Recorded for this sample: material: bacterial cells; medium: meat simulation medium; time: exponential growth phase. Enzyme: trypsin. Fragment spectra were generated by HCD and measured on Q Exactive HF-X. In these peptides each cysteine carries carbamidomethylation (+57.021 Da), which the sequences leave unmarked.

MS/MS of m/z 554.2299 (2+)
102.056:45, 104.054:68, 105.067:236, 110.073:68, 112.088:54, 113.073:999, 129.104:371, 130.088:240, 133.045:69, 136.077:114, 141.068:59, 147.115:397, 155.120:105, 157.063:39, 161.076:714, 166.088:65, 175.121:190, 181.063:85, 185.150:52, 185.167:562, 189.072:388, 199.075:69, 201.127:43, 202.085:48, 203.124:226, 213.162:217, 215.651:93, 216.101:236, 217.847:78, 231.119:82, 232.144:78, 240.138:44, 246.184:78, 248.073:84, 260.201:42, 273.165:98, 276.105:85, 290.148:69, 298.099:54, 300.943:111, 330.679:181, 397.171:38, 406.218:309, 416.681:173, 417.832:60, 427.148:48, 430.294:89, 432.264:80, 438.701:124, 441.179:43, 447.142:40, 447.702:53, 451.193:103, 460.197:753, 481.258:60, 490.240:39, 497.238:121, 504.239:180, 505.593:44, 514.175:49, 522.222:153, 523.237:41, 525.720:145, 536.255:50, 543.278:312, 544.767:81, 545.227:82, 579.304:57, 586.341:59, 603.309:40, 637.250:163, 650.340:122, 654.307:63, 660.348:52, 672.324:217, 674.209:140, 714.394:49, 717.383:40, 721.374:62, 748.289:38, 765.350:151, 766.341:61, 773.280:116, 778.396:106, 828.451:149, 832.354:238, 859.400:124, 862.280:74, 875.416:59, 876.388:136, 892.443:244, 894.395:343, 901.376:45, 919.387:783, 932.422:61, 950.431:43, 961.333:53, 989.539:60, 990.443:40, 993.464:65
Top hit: GMSCEHCVK
Match confidence: high, 99%
Competing matches: none close
Modifications: only the fixed ones
Chemical formula: C42H70N14O15S3
Error: +13.1 ppm
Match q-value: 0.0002
Order not fixed by the main ion series: none
Explained peaks: y7 919.387, y7²⁺ 460.197, a2 161.076, y1 147.115, b2 189.072, y1-H2O 129.104, y4 543.278, y3 406.218, y1-NH3 130.088, y6 832.354, y5 672.324, y6²⁺ 416.681, y8²⁺ 525.720, y7-H2O²⁺ 451.193, b3 276.105, precursor-H2O²⁺ 545.227, y2 246.184, b7 862.280, immonium C(cam) 133.045, immonium M 104.054, immonium H 110.073, y5-H2O 654.307, int(SCEH) 514.175, int(CEH) 427.148, y7-H2O 901.376, immonium E 102.056, int(HCV) 397.171